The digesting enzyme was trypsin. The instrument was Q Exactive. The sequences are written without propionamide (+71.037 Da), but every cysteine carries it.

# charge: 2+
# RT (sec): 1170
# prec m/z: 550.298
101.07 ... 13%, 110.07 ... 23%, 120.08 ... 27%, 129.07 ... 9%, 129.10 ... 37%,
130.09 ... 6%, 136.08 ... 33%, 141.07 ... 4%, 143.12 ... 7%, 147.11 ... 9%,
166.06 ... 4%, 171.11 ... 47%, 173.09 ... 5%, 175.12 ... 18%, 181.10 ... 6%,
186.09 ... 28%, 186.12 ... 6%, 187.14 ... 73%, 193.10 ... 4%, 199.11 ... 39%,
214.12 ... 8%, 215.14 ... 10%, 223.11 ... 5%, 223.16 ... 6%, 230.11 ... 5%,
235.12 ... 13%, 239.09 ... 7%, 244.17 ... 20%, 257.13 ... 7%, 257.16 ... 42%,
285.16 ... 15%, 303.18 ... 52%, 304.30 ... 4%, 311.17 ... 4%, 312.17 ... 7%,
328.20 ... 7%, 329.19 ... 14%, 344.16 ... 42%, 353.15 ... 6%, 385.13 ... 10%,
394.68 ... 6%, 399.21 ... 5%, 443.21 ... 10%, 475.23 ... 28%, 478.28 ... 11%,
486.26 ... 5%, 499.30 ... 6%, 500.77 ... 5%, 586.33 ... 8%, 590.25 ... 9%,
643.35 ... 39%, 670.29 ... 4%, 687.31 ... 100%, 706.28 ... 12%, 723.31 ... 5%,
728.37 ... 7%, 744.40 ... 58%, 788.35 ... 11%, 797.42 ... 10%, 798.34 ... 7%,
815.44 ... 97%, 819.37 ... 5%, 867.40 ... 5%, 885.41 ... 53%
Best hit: AGGVATGSGIGPR - 0.50 / AGGVATGSGLGPR - 0.50
These differ only by I and L, which have the same mass.
Precursor neutral mass: 1098.581 Da
Annotated peaks under the best match: 175.12 y1; 329.19 y3; 499.30 y5; 586.33 y6; 643.35 y7; 744.40 y8; 815.44 y9; 129.07 b2; 186.09 b3; 285.16 b4; 312.17 y3-NH3; 797.42 y9-H2O; 399.21 y9-H2O^2+; 101.07 a2; 257.16 a4; 214.12 internal GGV; 230.11 internal ATG